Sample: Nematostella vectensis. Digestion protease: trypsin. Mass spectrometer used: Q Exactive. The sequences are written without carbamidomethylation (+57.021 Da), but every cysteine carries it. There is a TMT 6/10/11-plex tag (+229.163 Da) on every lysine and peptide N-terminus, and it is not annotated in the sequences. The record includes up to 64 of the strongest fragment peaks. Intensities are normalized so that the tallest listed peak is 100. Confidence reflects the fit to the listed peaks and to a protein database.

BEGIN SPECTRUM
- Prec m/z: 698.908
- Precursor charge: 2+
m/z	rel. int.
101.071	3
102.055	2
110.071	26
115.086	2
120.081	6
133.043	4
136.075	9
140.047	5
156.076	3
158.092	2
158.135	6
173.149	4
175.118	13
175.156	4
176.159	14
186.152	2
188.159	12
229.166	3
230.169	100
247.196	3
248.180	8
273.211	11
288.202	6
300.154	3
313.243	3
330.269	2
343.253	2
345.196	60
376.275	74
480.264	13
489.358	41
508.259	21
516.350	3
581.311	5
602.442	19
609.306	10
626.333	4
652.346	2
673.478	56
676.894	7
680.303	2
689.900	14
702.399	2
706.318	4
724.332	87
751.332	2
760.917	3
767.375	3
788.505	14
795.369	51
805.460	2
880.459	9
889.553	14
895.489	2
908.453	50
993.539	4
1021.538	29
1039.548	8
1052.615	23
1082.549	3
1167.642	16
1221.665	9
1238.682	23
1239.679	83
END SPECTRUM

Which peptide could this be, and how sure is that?
DYTDALLK
Conf.: 0.99

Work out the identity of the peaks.
136.075	Y immonium
230.169	whole tag
300.154	int DAL
345.196	b1
376.275	y1
480.264	a2
489.358	y2
508.259	b2
581.311	a3
602.442	y3
609.306	b3
673.478	y4
689.900	prec-H2O++
706.318	b4-H2O
724.332	b4
767.375	a5
788.505	y5
795.369	b5
880.459	a6
889.553	y6
908.453	b6
993.539	a7
1021.538	b7
1052.615	y7